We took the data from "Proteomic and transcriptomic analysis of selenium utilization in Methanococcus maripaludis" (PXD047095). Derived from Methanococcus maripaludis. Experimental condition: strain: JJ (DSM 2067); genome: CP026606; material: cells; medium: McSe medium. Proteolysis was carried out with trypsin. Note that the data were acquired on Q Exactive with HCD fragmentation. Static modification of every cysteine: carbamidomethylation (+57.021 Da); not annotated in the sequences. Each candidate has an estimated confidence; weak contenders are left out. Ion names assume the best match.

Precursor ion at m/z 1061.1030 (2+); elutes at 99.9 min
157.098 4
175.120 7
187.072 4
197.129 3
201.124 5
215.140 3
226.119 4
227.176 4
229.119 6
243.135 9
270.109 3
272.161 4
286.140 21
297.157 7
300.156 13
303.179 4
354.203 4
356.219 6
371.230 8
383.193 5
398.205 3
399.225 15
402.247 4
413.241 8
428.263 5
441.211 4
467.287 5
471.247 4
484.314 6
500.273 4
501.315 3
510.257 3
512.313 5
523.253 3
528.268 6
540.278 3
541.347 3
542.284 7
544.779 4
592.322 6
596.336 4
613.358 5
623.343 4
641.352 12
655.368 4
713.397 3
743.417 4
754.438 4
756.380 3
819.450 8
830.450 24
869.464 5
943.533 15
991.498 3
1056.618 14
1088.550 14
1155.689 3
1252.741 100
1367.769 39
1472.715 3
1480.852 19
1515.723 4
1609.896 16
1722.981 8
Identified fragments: 175.120: y1 | 303.179: y2 | 402.247: y3 | 501.315: y4 | 743.417: y6 | 830.450: y7 | 943.533: y8 | 1056.618: y9 | 1155.689: y10 | 1252.741: y11 | 1367.769: y12 | 1480.852: y13 | 1609.896: y14 | 1722.981: y15 | 157.098: b2 | 286.140: b3 | 399.225: b4 | 512.313: b5 | 641.352: b6 | 754.438: b7 | 869.464: b8 | 623.343: b6-H2O | 371.230: a4 | 484.314: a5 | 613.358: a6 | 187.072: int GE | 197.129: int PV | 201.124: int IS | 215.140: int EI-CO | 227.176: int IL | 229.119: int LD | 243.135: int EI | 300.156: int GEI | 356.219: int EIL | 413.241: int GEIL | 471.247: int LELD
Proposed peptides:
  VGEILELDPVLISNQVVQR (confident, 99%)
Mods: none
Chemical formula: C94H161N25O30
Theoretical neutral mass: 2120.1841 Da
Matched intensity: 76%
Measured neutral mass: 2120.191 Da
Order not shown by the fragments: V1-G2, N14-Q15